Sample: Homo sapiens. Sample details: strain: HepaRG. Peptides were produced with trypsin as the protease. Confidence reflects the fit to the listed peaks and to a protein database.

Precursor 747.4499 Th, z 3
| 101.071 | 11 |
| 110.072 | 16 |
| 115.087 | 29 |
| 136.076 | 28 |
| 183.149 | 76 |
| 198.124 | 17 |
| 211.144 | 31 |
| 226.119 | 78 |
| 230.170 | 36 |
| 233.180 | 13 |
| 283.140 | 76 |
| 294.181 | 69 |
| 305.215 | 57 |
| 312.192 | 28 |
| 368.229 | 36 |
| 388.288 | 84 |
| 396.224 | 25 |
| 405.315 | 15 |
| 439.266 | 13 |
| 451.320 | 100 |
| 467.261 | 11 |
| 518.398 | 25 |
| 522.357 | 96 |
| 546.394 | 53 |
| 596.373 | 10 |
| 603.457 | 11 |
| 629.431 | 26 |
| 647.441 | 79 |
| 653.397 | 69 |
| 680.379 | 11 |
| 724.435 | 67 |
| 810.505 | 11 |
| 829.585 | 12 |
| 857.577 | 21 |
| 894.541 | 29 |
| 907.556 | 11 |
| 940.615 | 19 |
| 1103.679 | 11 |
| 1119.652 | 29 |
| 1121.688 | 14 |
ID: K(tmtpro)LTPITYPQGLAMAK(tmtpro)
Certainty: firm, 98%
Other possibilities: -
Mods: a TMTpro tag on K1 and a TMTpro tag on K15; Molecular formula: C91[13C]14H176N20[15N]4O26S; Precursor error: +0.9 ppm; Intensity explained: 81%; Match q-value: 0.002; Source protein: Ras-related C3 botulinum toxin substrate 1 (RAC1, P63000); Location: 133-147; Organism: Homo sapiens
Ion assignments: 101.071 = imm. Q, 136.076 = imm. Y, 183.149 = internal-PI-CO, 198.124 = internal-PQ-CO, 211.144 = internal-PI, 226.119 = internal-PQ, 283.140 = internal-PQG, 294.181 = internal-LTP-H2O, 305.215 = tag ion, 312.192 = internal-LTP, 396.224 = internal-PQGL, 405.315 = a1, 451.320 = y1, 467.261 = internal-PQGLA, 518.398 = a2, 522.357 = y2, 546.394 = b2, 629.431 = b3-H2O, 647.441 = b3, 653.397 = y3, 724.435 = y4, 829.585 = a5, 857.577 = b5, 894.541 = y6, 940.615 = b6-H2O, 1103.679 = b7-H2O, 1119.652 = y8, 1121.688 = b7